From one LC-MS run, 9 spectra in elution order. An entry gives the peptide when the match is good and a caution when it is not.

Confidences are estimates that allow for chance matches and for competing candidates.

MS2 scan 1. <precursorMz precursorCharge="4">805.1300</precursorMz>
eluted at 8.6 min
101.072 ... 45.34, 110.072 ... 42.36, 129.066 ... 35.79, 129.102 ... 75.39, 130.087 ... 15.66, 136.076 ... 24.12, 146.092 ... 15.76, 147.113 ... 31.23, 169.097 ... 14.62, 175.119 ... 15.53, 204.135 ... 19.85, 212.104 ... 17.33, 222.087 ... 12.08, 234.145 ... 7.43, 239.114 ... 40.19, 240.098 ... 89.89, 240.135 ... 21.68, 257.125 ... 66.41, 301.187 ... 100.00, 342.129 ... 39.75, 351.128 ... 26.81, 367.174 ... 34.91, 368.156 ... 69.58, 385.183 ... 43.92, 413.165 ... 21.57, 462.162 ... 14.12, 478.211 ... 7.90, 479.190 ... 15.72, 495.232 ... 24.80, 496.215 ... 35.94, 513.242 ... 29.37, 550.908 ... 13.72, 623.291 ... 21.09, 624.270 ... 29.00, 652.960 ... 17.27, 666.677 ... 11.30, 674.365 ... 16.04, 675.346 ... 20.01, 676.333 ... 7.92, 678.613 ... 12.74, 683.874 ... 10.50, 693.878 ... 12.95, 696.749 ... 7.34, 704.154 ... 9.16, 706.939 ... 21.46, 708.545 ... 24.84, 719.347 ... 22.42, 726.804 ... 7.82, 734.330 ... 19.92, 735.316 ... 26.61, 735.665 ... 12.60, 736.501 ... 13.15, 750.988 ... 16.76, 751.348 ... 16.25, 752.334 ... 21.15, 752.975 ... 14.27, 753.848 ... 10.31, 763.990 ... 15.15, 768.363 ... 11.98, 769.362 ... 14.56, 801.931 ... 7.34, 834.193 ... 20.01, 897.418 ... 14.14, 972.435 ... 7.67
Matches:
* QQQQQQQQQQQQQQQQQ[+0.9840]QHVTSWPGK (0.10)
* QQQQQQQQQQQQQQQ[+0.9840]QQQHVTSWPGK (0.10)
* QQQQQQQQQQQQQQQQ[+0.9840]QQHVTSWPGK (0.10)
* QQQQQQQQQQQQQQQQQQ[+0.9840]HVTSWPGK (0.05)
Observed mass: 3216.491 Da
Peak annotations, taking the likeliest candidate: [(101.072, "a1"), (110.072, "imm(H)"), (129.102, "y1-H2O"), (130.087, "y1-NH3"), (147.113, "y1"), (204.135, "y2"), (239.114, "b2-H2O"), (240.098, "b2-NH3"), (257.125, "b2"), (301.187, "y3"), (367.174, "b3-H2O"), (368.156, "b3-NH3"), (385.183, "b3"), (495.232, "b4-H2O"), (496.215, "b4-NH3"), (513.242, "b4"), (623.291, "b5-H2O"), (624.270, "b5-NH3"), (675.346, "y6"), (751.348, "b6-H2O"), (752.334, "b6-NH3"), (768.363, "y13-NH3^2"), (769.362, "b6"), (897.418, "b7")]

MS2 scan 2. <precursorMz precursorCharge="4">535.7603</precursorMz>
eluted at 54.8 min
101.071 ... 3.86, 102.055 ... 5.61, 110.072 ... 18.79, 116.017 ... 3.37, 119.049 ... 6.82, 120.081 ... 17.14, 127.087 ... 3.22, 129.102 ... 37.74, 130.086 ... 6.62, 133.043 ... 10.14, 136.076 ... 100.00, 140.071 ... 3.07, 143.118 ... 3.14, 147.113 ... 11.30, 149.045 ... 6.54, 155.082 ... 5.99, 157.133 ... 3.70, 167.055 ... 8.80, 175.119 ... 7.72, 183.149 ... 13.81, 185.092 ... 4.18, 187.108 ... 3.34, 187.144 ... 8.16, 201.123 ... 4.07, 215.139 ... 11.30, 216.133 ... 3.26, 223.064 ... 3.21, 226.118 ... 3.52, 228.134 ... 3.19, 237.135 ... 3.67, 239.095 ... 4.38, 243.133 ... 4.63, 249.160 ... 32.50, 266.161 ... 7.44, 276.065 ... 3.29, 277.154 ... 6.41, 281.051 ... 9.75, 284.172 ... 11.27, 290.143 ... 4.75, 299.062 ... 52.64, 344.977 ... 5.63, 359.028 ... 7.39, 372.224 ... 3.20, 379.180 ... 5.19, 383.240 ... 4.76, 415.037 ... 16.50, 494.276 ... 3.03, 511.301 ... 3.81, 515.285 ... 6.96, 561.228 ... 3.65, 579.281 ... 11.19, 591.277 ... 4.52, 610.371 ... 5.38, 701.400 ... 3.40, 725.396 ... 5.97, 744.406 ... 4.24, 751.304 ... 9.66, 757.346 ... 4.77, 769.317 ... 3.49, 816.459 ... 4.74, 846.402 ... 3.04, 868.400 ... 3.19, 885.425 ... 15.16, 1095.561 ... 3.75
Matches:
* YLETSKYC[+57.0215]PIC[+57.0215]DVQVHK (0.99)
Error: -0.4 ppm
Bonds covered: 8 of 16
Observed mass: 2139.012 Da
Peak annotations: [(101.071, "imm(Q)"), (102.055, "imm(E)"), (110.072, "imm(H)"), (129.102, "y1-H2O"), (130.086, "y1-NH3"), (133.043, "imm(C(cam))"), (136.076, "imm(Y)"), (147.113, "y1"), (249.160, "a2"), (266.161, "y2-H2O"), (277.154, "b2"), (284.172, "y2"), (383.240, "y3"), (494.276, "y4-NH3"), (511.301, "y4"), (610.371, "y5"), (725.396, "y6"), (1095.561, "y9")]

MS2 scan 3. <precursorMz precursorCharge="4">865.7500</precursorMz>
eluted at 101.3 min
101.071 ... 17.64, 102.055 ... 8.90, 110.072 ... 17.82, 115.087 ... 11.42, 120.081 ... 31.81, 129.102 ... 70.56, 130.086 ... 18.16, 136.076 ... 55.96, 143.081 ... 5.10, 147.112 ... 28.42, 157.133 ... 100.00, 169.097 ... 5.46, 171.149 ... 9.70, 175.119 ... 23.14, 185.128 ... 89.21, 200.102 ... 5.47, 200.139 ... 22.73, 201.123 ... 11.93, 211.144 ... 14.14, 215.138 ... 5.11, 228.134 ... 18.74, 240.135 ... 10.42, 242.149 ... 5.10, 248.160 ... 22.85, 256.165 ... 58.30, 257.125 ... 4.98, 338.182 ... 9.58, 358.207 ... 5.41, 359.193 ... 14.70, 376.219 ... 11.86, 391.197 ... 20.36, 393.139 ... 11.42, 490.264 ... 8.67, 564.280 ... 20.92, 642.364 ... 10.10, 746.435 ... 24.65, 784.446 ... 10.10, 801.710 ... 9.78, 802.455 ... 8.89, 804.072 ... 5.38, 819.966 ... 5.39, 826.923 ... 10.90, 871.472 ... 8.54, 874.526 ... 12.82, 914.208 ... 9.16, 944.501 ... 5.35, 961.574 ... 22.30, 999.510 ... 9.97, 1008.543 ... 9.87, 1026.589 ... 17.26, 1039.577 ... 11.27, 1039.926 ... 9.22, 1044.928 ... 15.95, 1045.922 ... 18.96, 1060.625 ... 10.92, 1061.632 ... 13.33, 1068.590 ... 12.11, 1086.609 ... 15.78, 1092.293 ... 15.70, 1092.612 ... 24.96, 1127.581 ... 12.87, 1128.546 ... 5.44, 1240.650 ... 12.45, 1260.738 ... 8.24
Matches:
* ALAAGGYDVEKNNSRIKLGLKSLVSKGTLVQTK as its M+1 isotope (0.90)
Bonds covered: 12 of 32
Observed mass: 3458.971 Da (M+1 peak)
Peak annotations: [(101.071, "imm(Q)"), (102.055, "imm(E)"), (115.087, "int(AA-CO)"), (129.102, "y1-H2O"), (130.086, "y1-NH3"), (136.076, "imm(Y)"), (143.081, "int(AA)"), (147.112, "y1"), (157.133, "a2"), (185.128, "b2"), (200.102, "int(AAG)"), (200.139, "int(VQ-CO)"), (201.123, "int(SL)"), (215.138, "int(TL)"), (228.134, "int(VQ)"), (248.160, "y2"), (256.165, "b3"), (257.125, "int(AAGG)"), (358.207, "y3-H2O"), (359.193, "y3-NH3"), (376.219, "y3"), (393.139, "int(GGYD)"), (746.435, "y7"), (801.710, "y30^4"), (874.526, "y8"), (914.208, "y25^3"), (961.574, "y9"), (1044.928, "y29^3"), (1060.625, "y10"), (1061.632, "y10 13C"), (1068.590, "y30^3"), (1092.293, "y31^3"), (1260.738, "y12")]

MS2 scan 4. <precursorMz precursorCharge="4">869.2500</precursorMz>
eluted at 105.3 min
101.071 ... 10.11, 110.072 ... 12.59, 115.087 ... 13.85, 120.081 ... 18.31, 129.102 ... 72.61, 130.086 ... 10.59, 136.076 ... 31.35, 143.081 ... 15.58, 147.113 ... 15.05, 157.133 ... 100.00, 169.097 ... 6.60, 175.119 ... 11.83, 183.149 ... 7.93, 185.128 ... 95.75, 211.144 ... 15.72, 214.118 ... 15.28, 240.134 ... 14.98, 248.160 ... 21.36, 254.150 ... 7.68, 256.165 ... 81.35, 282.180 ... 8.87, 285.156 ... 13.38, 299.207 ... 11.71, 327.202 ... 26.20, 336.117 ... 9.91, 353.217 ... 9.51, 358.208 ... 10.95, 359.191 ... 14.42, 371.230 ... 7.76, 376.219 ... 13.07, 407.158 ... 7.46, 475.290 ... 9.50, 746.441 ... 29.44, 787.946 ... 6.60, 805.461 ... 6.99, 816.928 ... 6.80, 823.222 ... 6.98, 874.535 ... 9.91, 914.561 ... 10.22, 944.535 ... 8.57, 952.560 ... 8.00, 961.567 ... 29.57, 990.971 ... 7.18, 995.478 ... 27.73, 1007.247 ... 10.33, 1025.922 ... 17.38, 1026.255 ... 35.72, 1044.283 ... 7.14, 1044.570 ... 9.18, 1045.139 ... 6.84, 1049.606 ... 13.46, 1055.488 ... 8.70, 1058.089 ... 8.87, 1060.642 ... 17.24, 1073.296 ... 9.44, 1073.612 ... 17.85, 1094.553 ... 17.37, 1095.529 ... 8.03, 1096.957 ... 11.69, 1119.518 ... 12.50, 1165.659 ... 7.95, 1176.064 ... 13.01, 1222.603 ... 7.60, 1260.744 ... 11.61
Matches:
* ALAAAGYDVEKN[+0.9840]NSRIKLGIKSLVSKGTLVQTK (0.25)
* ALAAAGYDVEKN[+0.9840]NSRIKLGLKSLVSKGTLVQTK (0.25)
* ALAAAGYDVEKNNSRIKLGIKSLVSKGTLVQTK as its M+1 isotope (0.20)
* ALAAAGYDVEKNN[+0.9840]SRIKLGIKSLVSKGTLVQTK (0.15)
Observed mass: 3472.971 Da
Peak annotations, taking the likeliest candidate: [(101.071, "imm(Q)"), (115.087, "int(AA-CO)"), (129.102, "y1-H2O"), (130.086, "y1-NH3"), (136.076, "imm(Y)"), (143.081, "int(AA)"), (147.113, "y1"), (157.133, "a2"), (185.128, "b2"), (214.118, "int(AAA)"), (248.160, "y2"), (256.165, "b3"), (299.207, "a4"), (327.202, "b4"), (336.117, "int(GYD)"), (358.208, "y3-H2O"), (359.191, "y3-NH3"), (371.230, "int(GTLV)"), (376.219, "y3"), (407.158, "int(AGYD)"), (475.290, "y4"), (746.441, "y7"), (805.461, "b23^3"), (823.222, "y31^4"), (874.535, "y8"), (914.561, "y25^3"), (944.535, "y9-NH3"), (961.567, "y9"), (1007.247, "y27^3"), (1026.255, "y28^3"), (1060.642, "y10"), (1073.612, "y30^3"), (1260.744, "y12")]

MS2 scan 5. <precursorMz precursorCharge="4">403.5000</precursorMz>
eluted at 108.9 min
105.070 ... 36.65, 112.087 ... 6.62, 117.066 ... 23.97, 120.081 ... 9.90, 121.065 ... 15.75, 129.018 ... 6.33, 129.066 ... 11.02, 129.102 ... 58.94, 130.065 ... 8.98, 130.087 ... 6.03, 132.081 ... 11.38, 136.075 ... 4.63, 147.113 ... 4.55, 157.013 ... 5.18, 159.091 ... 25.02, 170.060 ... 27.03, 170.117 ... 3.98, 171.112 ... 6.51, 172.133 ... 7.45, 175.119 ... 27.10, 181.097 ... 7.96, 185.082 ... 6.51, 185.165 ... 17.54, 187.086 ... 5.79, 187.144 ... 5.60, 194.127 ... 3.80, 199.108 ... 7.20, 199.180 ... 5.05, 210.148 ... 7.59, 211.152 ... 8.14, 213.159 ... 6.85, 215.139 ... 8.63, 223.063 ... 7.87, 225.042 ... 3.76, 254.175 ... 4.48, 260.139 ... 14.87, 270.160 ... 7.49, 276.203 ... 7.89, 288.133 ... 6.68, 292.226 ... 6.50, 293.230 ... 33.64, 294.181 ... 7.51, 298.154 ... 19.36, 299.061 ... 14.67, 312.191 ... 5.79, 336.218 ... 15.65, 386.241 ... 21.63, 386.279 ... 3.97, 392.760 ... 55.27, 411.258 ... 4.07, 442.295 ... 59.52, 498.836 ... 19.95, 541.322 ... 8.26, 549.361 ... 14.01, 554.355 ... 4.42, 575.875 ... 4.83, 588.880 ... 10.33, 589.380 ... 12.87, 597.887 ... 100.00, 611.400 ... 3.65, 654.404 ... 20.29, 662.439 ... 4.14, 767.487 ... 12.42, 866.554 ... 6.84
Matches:
* TWKPTLVILRINR as its M+1 isotope (0.85)
Bonds covered: 8 of 12
Observed mass: 1609.971 Da (M+1 peak)
Peak annotations: [(112.087, "imm(R-NH3)"), (159.091, "imm(W)"), (171.112, "int(PT-CO)"), (175.119, "y1"), (181.097, "int(PT-H2O)"), (185.165, "int(LV-CO)"), (187.144, "int(TL-CO)"), (199.108, "int(PT)"), (213.159, "int(LV)"), (215.139, "int(TL)"), (260.139, "a2"), (288.133, "b2"), (294.181, "int(PTL-H2O)"), (312.191, "int(PTL)"), (336.218, "y5^2"), (392.760, "y6^2"), (411.258, "int(PTLV)"), (442.295, "y7^2"), (498.836, "y8^2"), (541.322, "y4-NH3"), (549.361, "y9^2"), (588.880, "y10-H2O^2"), (589.380, "y10-H2O^2 13C"), (597.887, "y10^2"), (654.404, "y5-NH3"), (767.487, "y6-NH3"), (866.554, "y7-NH3")]

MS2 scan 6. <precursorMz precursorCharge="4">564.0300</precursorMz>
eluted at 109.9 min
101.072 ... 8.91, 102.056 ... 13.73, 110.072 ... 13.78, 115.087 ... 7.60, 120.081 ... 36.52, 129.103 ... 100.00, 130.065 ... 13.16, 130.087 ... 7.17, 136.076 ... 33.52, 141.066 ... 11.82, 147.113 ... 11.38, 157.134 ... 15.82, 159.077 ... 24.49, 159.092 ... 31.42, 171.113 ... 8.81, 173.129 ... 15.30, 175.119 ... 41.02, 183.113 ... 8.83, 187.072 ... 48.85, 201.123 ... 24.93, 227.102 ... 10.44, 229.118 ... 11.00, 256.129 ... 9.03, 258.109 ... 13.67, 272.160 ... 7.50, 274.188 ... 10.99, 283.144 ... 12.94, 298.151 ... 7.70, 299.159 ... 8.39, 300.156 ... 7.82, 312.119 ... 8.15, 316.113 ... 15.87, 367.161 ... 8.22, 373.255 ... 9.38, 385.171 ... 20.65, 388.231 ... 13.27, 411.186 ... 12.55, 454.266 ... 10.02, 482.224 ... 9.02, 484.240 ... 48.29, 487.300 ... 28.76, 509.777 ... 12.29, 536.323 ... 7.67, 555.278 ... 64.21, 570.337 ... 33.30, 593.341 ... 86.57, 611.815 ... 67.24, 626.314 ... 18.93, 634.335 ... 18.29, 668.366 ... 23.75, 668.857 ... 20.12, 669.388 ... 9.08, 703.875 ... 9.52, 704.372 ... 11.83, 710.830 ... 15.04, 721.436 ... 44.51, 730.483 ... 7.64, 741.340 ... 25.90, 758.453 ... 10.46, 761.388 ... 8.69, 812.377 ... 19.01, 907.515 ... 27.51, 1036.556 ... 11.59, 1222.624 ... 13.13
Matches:
* [+42.0106]-M[+15.9949]ATEVAADALGEEWKGYVVR (0.99)
Error: +5.6 ppm
Bonds covered: 11 of 19
Observed mass: 2252.091 Da
Peak annotations: [(102.056, "imm(E)"), (136.076, "imm(Y)"), (159.092, "imm(W)"), (175.119, "y1"), (258.109, "int(AAD)"), (274.188, "y2"), (300.156, "int(EVA)"), (316.113, "int(GEE)"), (373.255, "y3"), (509.777, "y8-H2O^2"), (536.323, "y4"), (593.341, "y5"), (611.815, "y10^2"), (703.875, "y12^2"), (704.372, "y12^2 13C"), (721.436, "y6"), (761.388, "y13^2"), (907.515, "y7"), (1036.556, "y8"), (1222.624, "y10")]

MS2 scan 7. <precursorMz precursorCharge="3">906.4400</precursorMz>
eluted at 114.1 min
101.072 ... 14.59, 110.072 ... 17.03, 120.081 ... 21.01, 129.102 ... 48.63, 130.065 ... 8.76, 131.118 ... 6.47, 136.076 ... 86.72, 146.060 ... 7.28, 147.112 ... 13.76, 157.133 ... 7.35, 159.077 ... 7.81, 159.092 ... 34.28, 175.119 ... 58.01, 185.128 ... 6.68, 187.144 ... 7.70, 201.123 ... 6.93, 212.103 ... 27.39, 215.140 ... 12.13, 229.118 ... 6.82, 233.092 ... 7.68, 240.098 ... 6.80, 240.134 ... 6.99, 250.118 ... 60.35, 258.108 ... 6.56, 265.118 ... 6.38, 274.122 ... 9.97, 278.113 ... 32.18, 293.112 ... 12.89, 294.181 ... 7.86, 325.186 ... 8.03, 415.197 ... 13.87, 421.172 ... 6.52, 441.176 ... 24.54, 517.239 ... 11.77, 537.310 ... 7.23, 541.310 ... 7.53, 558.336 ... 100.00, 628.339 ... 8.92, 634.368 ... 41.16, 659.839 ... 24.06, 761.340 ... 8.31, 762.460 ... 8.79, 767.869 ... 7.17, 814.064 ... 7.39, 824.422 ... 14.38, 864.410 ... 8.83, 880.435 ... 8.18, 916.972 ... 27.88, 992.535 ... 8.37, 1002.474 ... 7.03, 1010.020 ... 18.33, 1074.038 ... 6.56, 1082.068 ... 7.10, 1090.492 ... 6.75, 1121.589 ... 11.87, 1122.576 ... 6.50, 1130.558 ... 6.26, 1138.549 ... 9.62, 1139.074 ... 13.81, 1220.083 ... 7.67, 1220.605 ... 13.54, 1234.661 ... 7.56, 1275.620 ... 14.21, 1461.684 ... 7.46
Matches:
* NYYEQWGKLTDC[+57.0215]VVMRDPASKR as its M+1 isotope (0.90)
Bonds covered: 10 of 21
Observed mass: 2716.298 Da (M+1 peak)
Peak annotations: [(101.072, "imm(Q)"), (136.076, "imm(Y)"), (159.077, "int(AS)"), (159.092, "imm(W)"), (175.119, "y1"), (187.144, "int(LT-CO)"), (215.140, "int(LT)"), (240.098, "int(EQ-H2O)"), (250.118, "a2"), (258.108, "int(EQ)"), (265.118, "int(YE-CO)"), (278.113, "b2"), (293.112, "int(YE)"), (421.172, "int(YEQ)"), (441.176, "b3"), (541.310, "y5-NH3"), (558.336, "y5"), (659.839, "y11^2"), (767.869, "y13^2"), (824.422, "y14^2"), (916.972, "y16^2"), (1010.020, "y17^2"), (1074.038, "y18^2"), (1138.549, "y19^2"), (1220.083, "y20^2")]

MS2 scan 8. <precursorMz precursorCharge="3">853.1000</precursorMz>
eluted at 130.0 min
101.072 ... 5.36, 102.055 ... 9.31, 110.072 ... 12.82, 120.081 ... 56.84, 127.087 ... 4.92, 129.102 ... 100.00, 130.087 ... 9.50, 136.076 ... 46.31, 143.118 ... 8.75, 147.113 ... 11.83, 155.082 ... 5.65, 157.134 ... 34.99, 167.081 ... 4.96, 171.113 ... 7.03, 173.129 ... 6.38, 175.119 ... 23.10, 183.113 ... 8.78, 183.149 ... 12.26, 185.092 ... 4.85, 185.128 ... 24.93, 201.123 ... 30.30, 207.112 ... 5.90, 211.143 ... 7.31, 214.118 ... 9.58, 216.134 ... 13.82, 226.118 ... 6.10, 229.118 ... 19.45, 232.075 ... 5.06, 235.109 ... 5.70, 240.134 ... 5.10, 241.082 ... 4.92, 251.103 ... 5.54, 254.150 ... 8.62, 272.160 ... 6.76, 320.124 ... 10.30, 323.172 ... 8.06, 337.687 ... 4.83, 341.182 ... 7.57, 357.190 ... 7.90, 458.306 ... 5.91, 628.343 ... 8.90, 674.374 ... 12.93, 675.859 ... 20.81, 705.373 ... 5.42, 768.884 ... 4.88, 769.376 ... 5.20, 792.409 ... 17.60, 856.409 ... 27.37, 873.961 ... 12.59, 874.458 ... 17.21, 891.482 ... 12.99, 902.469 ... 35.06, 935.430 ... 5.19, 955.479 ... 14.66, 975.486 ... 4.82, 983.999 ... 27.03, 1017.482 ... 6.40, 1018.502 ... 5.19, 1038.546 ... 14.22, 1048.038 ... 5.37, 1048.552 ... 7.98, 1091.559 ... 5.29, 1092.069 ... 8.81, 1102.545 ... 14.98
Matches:
* EVFSKYGPIADVSIVYDQQSRR (0.90)
Error: -7.5 ppm
Bonds covered: 10 of 21
Observed mass: 2556.278 Da
Peak annotations: [(101.072, "imm(Q)"), (102.055, "a1"), (120.081, "imm(F)"), (136.076, "imm(Y)"), (175.119, "y1"), (201.123, "a2"), (229.118, "b2"), (337.687, "y5^2"), (674.374, "y5"), (675.859, "y11^2"), (768.884, "y13^2"), (873.961, "y15^2"), (874.458, "y15^2 13C"), (902.469, "y16^2"), (935.430, "y7-NH3"), (975.486, "y17-NH3^2"), (983.999, "y17^2"), (1048.038, "y18^2"), (1091.559, "y19^2"), (1092.069, "y19^2 13C")]

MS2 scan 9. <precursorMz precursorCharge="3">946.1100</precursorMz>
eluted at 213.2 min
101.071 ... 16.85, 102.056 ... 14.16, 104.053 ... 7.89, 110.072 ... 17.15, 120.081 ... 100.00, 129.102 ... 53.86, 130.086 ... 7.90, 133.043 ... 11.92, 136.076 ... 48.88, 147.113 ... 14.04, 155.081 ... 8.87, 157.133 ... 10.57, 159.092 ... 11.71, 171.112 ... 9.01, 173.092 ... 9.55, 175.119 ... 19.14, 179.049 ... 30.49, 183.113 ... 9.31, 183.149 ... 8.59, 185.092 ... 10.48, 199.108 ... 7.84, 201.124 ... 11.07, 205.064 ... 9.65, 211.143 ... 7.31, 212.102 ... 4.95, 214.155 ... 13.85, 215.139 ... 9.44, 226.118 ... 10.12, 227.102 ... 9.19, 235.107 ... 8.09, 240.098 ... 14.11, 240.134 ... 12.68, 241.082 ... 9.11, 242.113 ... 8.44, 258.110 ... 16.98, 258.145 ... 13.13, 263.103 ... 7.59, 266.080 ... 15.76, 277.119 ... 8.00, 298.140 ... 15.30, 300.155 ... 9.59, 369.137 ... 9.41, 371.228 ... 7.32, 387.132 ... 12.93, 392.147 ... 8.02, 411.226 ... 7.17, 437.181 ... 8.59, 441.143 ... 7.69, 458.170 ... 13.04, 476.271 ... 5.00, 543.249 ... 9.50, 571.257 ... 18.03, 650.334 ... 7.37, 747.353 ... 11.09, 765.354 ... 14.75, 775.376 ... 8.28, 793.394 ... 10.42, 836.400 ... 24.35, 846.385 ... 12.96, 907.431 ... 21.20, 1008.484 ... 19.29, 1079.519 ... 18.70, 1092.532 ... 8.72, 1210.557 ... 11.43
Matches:
* EKLC[+57.0215]YVALDFEQ[+0.9840]EMATVASSSSLEK (0.70)
* EKLC[+57.0215]YVALDFEQEMATVASSSSLEK as its M+1 isotope (0.15)
Observed mass: 2835.308 Da
Peak annotations, taking the likeliest candidate: [(102.056, "a1"), (104.053, "imm(M)"), (120.081, "imm(F)"), (129.102, "y1-H2O"), (130.086, "y1-NH3"), (133.043, "imm(C(cam))"), (136.076, "imm(Y)"), (147.113, "y1"), (240.134, "b2-H2O"), (258.145, "b2"), (300.155, "int(ALD)"), (371.228, "b3"), (392.147, "int(DFE)"), (476.271, "y4"), (650.334, "y6"), (775.376, "b6-H2O"), (793.394, "b6"), (1092.532, "b9")]

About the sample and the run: The sample was prepared from Homo sapiens. Experimental condition: material: peripheral blood mononuclear cells; treatment: inflammatory stimulation plus dexamethasone; extract: nuclear proteins; method: Q Exactive LC-MS/MS. Proteins were subjected to digestion with trypsin. Fragmentation type: HCD.